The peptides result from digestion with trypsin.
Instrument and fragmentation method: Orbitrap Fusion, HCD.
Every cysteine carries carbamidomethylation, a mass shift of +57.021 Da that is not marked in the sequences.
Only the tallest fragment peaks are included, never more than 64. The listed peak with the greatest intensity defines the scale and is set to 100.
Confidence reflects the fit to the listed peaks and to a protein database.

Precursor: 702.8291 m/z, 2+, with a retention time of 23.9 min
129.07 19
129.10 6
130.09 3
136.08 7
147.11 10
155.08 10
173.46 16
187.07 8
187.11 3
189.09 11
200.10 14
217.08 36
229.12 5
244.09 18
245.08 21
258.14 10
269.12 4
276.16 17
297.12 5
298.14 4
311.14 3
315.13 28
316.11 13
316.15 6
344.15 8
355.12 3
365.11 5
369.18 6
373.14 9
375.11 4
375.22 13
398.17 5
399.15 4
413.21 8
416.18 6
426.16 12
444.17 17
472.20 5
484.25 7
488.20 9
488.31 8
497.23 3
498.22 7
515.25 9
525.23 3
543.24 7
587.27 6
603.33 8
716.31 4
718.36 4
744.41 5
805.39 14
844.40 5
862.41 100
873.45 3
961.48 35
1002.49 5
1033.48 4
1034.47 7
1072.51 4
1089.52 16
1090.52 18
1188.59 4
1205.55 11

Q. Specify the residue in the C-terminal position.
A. Lysine, symbol K.

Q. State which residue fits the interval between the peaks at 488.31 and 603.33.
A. gap=115.02; residue=aspartate (D); residue mass=115.03

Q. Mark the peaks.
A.
129.07 b2
129.10 y1-H2O
130.09 y1-NH3
147.11 y1
187.07 AD internal
200.10 b3
217.08 DE-CO internal
229.12 EV internal
244.09 GAD internal
245.08 DE internal
258.14 y2-H2O
276.16 y2
297.12 b4-H2O
315.13 b4
316.11 ADE internal
344.15 DEV internal
373.14 GADE internal
375.11 GSDD internal
375.22 y3
416.18 a5
426.16 b5-H2O
444.17 b5
488.31 y4
515.25 a6
525.23 b6-H2O
543.24 b6
603.33 y5
718.36 y6
805.39 y7
844.40 y8-H2O
862.41 y8
961.48 y9
1072.51 y10-H2O
1090.52 y10
1205.55 y11

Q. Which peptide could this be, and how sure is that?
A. AGADEVGSDDLVEK
Estimated confidence: firm, 99%

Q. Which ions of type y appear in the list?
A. y1, y2, y3, y4, y5, y6, y7, y8, y9, y10 and y11.

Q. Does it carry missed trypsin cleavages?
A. None were missed.